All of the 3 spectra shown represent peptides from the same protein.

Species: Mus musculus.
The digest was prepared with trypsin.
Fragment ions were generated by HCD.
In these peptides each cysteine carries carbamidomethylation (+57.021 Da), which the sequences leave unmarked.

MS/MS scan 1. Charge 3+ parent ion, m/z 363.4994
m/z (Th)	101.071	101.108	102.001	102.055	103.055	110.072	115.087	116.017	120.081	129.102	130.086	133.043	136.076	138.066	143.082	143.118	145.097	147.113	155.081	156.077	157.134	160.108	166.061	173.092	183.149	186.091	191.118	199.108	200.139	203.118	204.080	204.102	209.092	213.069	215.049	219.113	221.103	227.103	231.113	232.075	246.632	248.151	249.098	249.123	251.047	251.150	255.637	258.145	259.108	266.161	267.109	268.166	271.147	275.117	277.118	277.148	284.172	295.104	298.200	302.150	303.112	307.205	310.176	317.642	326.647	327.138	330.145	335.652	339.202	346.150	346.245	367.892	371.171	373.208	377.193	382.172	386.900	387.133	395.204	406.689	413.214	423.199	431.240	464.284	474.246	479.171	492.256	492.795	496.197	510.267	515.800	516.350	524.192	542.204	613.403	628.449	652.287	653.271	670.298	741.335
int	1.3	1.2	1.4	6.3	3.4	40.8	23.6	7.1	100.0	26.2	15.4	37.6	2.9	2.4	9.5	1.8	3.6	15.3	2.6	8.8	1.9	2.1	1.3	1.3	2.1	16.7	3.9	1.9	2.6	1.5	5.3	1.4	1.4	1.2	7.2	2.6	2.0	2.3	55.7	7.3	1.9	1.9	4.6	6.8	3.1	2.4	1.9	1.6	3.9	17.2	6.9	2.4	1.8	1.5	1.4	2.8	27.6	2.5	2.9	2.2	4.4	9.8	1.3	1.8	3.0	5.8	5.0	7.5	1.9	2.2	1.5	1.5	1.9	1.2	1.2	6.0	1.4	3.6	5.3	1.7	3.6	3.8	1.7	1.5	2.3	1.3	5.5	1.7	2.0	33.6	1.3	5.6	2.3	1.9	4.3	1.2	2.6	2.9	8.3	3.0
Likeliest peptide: EFAACPEHK
Estimated confidence: 99%
Explained peaks: {"147.113": "y1", "284.172": "y2", "413.214": "y3", "510.267": "y4", "255.637": "y4(2+)", "670.298": "y5", "335.652": "y5(2+)", "741.335": "y6", "371.171": "y6(2+)", "406.689": "y7(2+)", "277.118": "b2", "129.102": "y1-H2O", "130.086": "y1-NH3", "266.161": "y2-H2O", "395.204": "y3-H2O", "492.256": "y4-H2O", "246.632": "y4-H2O(2+)", "652.287": "y5-H2O", "653.271": "y5-NH3", "326.647": "y5-H2O(2+)", "327.138": "y5-NH3(2+)", "259.108": "b2-H2O", "330.145": "b3-H2O", "102.055": "a1", "249.123": "a2", "115.087": "internal-AA-CO", "143.082": "internal-AA", "191.118": "internal-FA-CO", "199.108": "internal-PE-CO", "204.080": "internal-AC-CO", "209.092": "internal-PE-H2O", "219.113": "internal-FA", "227.103": "internal-PE", "232.075": "internal-AC", "249.098": "internal-EH-H2O", "267.109": "internal-EH", "303.112": "internal-AAC", "387.133": "internal-CPE", "524.192": "internal-CPEH", "101.108": "immonium K", "110.072": "immonium H", "120.081": "immonium F", "133.043": "immonium C(cam)"}

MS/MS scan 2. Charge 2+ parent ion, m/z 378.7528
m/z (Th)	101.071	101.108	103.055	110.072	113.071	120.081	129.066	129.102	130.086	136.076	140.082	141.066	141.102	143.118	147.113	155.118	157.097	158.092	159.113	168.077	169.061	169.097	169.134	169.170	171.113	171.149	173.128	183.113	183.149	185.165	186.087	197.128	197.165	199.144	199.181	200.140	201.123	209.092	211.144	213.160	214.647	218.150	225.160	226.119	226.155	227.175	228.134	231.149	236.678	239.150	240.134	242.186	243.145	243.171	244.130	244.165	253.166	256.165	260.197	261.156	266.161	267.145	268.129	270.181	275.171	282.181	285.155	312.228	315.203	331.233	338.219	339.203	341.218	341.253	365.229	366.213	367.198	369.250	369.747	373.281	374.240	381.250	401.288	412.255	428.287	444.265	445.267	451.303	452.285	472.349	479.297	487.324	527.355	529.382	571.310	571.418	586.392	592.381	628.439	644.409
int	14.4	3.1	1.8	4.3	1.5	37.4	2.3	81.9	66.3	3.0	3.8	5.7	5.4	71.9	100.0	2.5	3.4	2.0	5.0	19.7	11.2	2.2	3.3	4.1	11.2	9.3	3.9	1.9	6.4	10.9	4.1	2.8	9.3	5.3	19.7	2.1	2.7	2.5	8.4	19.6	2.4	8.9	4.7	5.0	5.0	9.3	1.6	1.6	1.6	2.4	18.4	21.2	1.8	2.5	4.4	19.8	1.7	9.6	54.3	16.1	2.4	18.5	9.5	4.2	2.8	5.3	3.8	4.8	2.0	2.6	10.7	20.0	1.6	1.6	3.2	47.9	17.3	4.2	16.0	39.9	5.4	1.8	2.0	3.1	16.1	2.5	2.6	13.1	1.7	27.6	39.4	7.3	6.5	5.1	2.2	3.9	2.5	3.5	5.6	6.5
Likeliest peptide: QGVVLLK
Estimated confidence: 99%
Explained peaks: {"147.113": "y1", "260.197": "y2", "373.281": "y3", "472.349": "y4", "236.678": "y4(2+)", "571.418": "y5", "628.439": "y6", "186.087": "b2", "285.155": "b3", "129.102": "y1-H2O", "130.086": "y1-NH3", "242.186": "y2-H2O", "243.171": "y2-NH3", "168.077": "b2-H2O", "169.061": "b2-NH3", "267.145": "b3-H2O", "268.129": "b3-NH3", "366.213": "b4-H2O", "367.198": "b4-NH3", "479.297": "b5-H2O", "592.381": "b6-H2O", "101.071": "a1", "158.092": "a2", "369.747": "precursor-H2O(2+)", "157.097": "internal-GV", "171.149": "internal-VV-CO", "185.165": "internal-VL-CO", "199.144": "internal-VV", "199.181": "internal-LL-CO", "213.160": "internal-VL", "227.175": "internal-LL", "256.165": "internal-GVV", "312.228": "internal-VVL", "369.250": "internal-GVVL", "101.108": "immonium K"}

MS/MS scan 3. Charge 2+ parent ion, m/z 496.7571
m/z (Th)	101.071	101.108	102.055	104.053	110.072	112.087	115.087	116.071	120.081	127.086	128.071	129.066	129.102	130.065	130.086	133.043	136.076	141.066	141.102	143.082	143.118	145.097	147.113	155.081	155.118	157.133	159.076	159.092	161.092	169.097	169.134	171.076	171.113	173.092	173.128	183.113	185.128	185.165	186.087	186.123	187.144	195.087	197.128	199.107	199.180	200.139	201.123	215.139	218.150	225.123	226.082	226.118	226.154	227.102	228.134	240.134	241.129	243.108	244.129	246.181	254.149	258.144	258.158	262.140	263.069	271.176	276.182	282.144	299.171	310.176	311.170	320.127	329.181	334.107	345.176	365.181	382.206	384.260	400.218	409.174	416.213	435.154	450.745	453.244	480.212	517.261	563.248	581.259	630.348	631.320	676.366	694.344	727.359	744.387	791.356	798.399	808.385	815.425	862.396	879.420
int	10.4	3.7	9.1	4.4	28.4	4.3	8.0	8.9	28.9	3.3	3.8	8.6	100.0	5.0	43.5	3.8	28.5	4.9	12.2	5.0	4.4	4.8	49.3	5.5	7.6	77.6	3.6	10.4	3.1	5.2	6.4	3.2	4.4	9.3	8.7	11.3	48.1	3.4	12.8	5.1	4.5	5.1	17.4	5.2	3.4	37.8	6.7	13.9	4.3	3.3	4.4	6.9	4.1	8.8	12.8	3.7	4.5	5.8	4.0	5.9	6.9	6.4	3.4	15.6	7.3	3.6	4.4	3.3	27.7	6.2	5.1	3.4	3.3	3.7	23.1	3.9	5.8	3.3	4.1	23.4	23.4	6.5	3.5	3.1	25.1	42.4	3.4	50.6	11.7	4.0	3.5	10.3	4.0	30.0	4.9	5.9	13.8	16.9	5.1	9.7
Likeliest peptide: LANITAM[Oxidation]DK
Estimated confidence: 99%
Explained peaks: {"147.113": "y1", "262.140": "y2", "409.174": "y3", "480.212": "y4", "581.259": "y5", "694.344": "y6", "808.385": "y7", "879.420": "y8", "185.128": "b2", "299.171": "b3", "129.102": "y1-H2O", "130.086": "y1-NH3", "244.129": "y2-H2O", "345.176": "y3-CH4SO", "416.213": "y4-CH4SO", "517.261": "y5-CH4SO", "563.248": "y5-H2O", "630.348": "y6-CH4SO", "744.387": "y7-CH4SO", "791.356": "y7-NH3", "815.425": "y8-CH4SO", "862.396": "y8-NH3", "282.144": "b3-NH3", "157.133": "a2", "271.176": "a3", "311.170": "internal-NIT-H2O", "320.127": "internal-TAM[Oxidation]", "329.181": "internal-NIT", "334.107": "internal-AM[Oxidation]D", "400.218": "internal-ANIT", "435.154": "internal-TAM[Oxidation]D", "101.108": "immonium K", "104.053": "immonium M"}

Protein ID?
Caspase-1 (Casp1, P29452).

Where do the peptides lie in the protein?
LANITAMDK (45-53), EFAACPEHK (216-224), QGVVLLK (289-295).

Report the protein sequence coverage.
Coverage: 25 of 402 residues, 6%.